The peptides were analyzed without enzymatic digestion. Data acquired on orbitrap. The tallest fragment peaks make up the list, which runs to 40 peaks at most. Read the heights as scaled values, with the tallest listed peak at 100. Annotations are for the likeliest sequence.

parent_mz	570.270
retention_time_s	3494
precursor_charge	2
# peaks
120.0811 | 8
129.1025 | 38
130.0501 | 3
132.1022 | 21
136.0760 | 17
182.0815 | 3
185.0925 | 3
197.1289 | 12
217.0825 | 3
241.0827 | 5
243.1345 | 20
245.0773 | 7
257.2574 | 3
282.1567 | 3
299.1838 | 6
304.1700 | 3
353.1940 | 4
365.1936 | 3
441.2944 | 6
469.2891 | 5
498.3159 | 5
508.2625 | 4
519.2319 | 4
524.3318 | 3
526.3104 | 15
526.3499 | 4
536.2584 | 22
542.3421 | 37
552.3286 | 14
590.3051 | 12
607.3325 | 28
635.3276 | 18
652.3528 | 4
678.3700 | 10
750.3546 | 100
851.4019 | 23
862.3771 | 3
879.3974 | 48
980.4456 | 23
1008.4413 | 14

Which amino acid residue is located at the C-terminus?
L/I = leucine or isoleucine.

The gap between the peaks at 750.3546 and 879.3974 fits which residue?
Gap 129.0428: glutamate (E), residue mass 129.0426.

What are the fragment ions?
750.3546,b7
879.3974,b8
607.3325,a6
980.4456,a9
851.4019,a8
536.2584,b5
132.1022,y1
243.1345,y2-H2O
635.3276,b6
1008.4413,b9
245.0773,DE internal
519.2319,b5-NH3
508.2625,a5
217.0825,DE-CO internal
365.1936,b3
862.3771,b8-NH3

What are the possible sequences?
  (-17.03)-QPRGNVDEEL	confident, 99%

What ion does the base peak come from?
m/z: 750.3546 | Ion: b7 | Description: the first 7 residues (QPRGNVD), charge 1+

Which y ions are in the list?
y1.

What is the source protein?
Protein phosphatase inhibitor 2 (PPP1R2, P41236), residues 31 to 40.